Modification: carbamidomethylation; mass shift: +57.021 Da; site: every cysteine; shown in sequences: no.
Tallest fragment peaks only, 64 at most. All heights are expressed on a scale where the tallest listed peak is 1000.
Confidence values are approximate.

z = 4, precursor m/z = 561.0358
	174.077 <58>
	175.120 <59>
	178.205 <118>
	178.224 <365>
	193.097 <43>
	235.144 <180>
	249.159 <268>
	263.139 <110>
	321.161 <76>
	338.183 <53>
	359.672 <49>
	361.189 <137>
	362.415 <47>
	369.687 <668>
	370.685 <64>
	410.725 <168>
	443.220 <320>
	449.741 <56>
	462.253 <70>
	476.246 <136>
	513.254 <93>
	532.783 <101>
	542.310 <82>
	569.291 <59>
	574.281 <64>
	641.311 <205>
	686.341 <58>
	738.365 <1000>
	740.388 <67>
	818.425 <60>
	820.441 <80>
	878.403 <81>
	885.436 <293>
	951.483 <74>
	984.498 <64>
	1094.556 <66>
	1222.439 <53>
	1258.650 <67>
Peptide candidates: {"YIK[+114.0429]QLGGGYYVFPGASHNR": "90%"}
Mods: a diglycine remnant of ubiquitin on K3
Theoretical neutral mass: 2240.1127 Da
Mass error: +0.6 ppm
Cleavages seen: 7 of 18
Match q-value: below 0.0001
From protein: Deoxynucleoside triphosphate triphosphohydrolase SAMHD1 (SAMHD1, Q9Y3Z3)
Position in protein: 146-164
Species: Homo sapiens
Precursor neutral mass: 2240.114 Da
Order not shown by the fragments: Y1-Y9, G14-A15, S16-N18
Ions assigned: 175.120: y1+, 513.254: y4+, 641.311: y6+, 321.161: y6++, 738.365: y7+, 369.687: y7++, 885.436: y8+, 443.220: y8++, 984.498: y9+, 574.281: y10++, 1094.556: b9+, 249.159: a2+, 235.144: internal YV-CO, 263.139: internal YV

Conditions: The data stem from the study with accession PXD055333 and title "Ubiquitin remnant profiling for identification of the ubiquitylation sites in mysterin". The analysed material came from Homo sapiens. The sample: strain: HEK293T; material: cells; genotype: mysterin ATPase mutant (K2426A/K2775A) overexpression; extract: K-ε-GG ubiquitin remnant peptide enrichment. The proteins underwent trypsin digestion. The instrument was Orbitrap Fusion Lumos, and the fragmentation method was HCD.